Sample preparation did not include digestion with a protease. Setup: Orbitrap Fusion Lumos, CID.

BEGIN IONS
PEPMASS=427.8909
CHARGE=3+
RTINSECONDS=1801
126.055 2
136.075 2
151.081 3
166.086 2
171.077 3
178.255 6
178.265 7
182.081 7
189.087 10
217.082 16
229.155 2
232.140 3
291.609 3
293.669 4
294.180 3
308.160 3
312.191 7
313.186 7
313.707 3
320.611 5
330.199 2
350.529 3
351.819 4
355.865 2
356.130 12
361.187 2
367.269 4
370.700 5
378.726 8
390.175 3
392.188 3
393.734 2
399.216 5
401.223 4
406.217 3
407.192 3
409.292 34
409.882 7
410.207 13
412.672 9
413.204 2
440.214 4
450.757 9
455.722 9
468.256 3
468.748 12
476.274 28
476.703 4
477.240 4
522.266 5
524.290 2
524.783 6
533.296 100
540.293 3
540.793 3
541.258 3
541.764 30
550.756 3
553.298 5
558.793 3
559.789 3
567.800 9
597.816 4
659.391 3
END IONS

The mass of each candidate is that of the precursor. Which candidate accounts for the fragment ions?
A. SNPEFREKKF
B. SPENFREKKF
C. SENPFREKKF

C, namely SENPFREKKF. Matches (b and y ions) = 5 for A, 4 for B and 7 for C.

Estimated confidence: 99%
Labelled peaks: 533.296 = y8++ | 476.274 = y7++ | 217.082 = b2 | 189.087 = a2 | 524.783 = y8-NH3++ | 597.816 = y9++ | 558.793 = b9++ | 294.180 = y2 | 166.086 = y1 | 524.290 = y8-H2O++ | 355.865 = y8+++